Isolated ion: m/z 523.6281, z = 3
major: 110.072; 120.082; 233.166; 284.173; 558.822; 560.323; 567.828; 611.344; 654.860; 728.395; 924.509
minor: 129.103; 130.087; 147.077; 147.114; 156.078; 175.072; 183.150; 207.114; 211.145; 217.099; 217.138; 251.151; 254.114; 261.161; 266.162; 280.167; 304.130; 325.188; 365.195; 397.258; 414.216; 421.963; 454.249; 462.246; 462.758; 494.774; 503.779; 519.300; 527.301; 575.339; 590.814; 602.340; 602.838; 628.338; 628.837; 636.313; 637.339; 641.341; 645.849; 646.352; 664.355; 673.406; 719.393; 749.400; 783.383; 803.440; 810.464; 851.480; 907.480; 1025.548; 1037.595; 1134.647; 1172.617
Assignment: IFSSPLNHIYLHK
Confidence: 0.99
Mods: none
Theoretical neutral mass: 1567.8511 Da
Precursor mass error: +7.2 ppm
Bonds covered: 12 of 12
Protein match: Methionine aminopeptidase 1D, mitochondrial (METAP1D, Q6UB28)
Organism: Homo sapiens
Precursor neutral mass: 1567.862 Da
Annotated peaks: y1 147.114 | y2 284.173 | y3 397.258 | y4 560.323 | y5 673.406 | y6 810.464 | y7 924.509 | y7++ 462.758 | y8 1037.595 | y8++ 519.300 | y9 1134.647 | y9++ 567.828 | y10++ 611.344 | y11++ 654.860 | y12++ 728.395 | b2 261.161 | b10 1172.617 | y1-H2O 129.103 | y1-NH3 130.087 | y2-H2O 266.162 | y7-NH3 907.480 | y7-NH3++ 454.249 | y10-H2O++ 602.340 | y11-H2O++ 645.849 | y11-NH3++ 646.352 | y12-H2O++ 719.393 | a2 233.166 | int(SS-CO) 147.077 | int(SS) 175.072 | int(PL-CO) 183.150 | int(PL) 211.145 | int(HI) 251.151 | int(PLN) 325.188 | int(LNH) 365.195 | int(HIY) 414.216 | int(PLNH) 462.246 | int(HIYL) 527.301 | imm H 110.072 | imm F 120.082 | y10-H2O++ M+1 602.838

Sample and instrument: The biological source of the sample is Homo sapiens. Digestion: trypsin. Peptides were fragmented with HCD.